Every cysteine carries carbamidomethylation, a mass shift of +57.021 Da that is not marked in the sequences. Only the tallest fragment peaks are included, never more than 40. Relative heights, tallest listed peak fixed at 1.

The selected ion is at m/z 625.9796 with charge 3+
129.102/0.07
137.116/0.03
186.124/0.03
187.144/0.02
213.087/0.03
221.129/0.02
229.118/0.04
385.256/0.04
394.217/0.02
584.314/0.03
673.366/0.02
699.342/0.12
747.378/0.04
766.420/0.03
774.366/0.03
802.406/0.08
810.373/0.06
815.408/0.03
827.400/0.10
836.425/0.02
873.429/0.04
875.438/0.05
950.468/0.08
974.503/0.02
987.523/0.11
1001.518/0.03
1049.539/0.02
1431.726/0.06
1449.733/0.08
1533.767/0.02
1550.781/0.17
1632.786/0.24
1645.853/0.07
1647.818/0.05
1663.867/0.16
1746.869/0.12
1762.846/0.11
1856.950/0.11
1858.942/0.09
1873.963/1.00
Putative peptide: IDEIK[+8.0142]NDNVQDTAEQK[+8.0142]
Reliability: good, 90%
PTMs: a heavy SILAC label on K5 and a heavy SILAC label on K16
Intensity explained: 20%
Bond coverage: 7 of 15
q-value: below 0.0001
Protein: Tumor necrosis factor receptor superfamily member 6 (FAS, P25445)
Fragment matches: {"y1-H2O": 137.12, "b2": 229.12, "y3-H2O": 394.22, "y5": 584.31, "y6": 699.34, "y7-NH3": 810.37, "y14-H2O²⁺": 815.41, "y7": 827.40, "b7": 836.43, "b8": 950.47, "b9": 1049.54, "y14": 1647.82, "y15": 1762.85}

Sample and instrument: The sample was obtained from Homo sapiens. Sample details: strain: Jurkat T cells with heavy-labelled Raji B cells; material: PD-1-OST affinity-purified complexes from cell lysate; extract: Strep-Tactin affinity purification. Peptides were generated by digestion with trypsin. The experiment used Orbitrap Fusion Lumos as its mass spectrometer. The peak lists were processed by MaxQuant, which moves fragments of known charge to their 1+ m/z.